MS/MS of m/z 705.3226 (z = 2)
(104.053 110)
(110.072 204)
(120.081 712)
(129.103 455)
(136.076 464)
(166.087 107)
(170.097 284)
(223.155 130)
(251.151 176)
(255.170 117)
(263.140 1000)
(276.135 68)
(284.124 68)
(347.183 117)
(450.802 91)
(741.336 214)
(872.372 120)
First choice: HLNFNDMFQPF (99%)
Modified residues: none | Elemental formula: C66H88N16O17S | Error: +5.1 ppm | Share of listed intensity explained: 67% | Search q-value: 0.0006 | Neutral mass: 1408.631 Da
Identified fragments: y2 at 263.140, imm(F) at 120.081, b6 at 741.336, imm(H) at 110.072, b2 at 251.151, a2 at 223.155, b7 at 872.372, b3-H2O at 347.183, imm(M) at 104.053, y1 at 166.087, int. FQ at 276.135

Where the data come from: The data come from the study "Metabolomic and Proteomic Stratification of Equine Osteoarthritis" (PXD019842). The sample under study is from Equus caballus. Sample details: material: synovial fluid; extract: ProteoMiner depleted. The peptides come from proteins digested with trypsin. Acquisition was done on Q Exactive.